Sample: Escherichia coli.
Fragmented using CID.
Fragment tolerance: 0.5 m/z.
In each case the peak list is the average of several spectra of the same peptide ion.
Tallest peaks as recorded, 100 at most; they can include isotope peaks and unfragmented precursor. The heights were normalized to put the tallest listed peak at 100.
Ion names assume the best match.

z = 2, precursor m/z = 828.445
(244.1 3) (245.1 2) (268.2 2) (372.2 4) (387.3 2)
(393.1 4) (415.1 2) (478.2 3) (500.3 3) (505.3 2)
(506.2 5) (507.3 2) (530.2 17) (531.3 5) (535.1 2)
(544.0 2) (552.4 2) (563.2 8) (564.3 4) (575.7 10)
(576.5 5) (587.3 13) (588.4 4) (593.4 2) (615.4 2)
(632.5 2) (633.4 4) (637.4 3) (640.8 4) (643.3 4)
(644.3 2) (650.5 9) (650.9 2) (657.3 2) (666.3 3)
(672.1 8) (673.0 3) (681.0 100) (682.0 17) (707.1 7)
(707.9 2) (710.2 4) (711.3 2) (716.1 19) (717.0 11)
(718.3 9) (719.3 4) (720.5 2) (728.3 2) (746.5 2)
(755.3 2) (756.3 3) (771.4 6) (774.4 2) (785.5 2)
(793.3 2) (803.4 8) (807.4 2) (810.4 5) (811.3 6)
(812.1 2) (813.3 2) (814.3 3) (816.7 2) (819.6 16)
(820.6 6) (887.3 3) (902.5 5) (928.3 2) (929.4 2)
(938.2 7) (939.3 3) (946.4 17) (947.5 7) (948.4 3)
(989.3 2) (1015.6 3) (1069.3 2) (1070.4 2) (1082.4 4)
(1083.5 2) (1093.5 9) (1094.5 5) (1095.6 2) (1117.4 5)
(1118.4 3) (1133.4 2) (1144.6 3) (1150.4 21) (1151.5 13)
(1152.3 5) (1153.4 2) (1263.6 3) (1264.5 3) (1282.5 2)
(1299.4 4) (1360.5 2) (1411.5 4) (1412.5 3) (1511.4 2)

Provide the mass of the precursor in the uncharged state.
1654.875 Da [(m/z − 1.00728) × 2].

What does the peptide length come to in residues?
The peptide is 15 residues long.

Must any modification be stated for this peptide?
Yes. Modification entry: cyclisation to pyroglutamate on Q1.

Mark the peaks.
y2 (244.1); y3 (372.2); y4 (500.3); y5 (587.3); y6 (718.3); y8 (946.4); y9 (1093.5); y10 (1150.4); y10(2+) (575.7); y11 (1263.6); y12(2+) (681.0); y13(2+) (716.1); b4 (393.1); b5 (506.2); b6 (563.2); b7 (710.2); b10 (1069.3); y7-H2O (813.3); y7-NH3 (814.3); y10-NH3 (1133.4); a3 (268.2); a5 (478.2); precursor-H2O(2+) (819.6); b5 isotope (507.3); b6 isotope (564.3); y5 isotope (588.4); b7 isotope (711.3); y6 isotope (719.3); y8 isotope (947.5); b10 isotope (1070.4); y9 isotope (1094.5); y10 isotope (1151.5); y11 isotope (1264.5)

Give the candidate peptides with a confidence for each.
Q[Gln->pyro-Glu]LAPLGFDLMSQKPK (high)

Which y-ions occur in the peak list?
y2, y3, y4, y5, y6, y8, y9, y10, y11, y12 and y13.

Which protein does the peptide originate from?
RecBCD enzyme subunit RecC (recC, P07648), residues 688 to 702.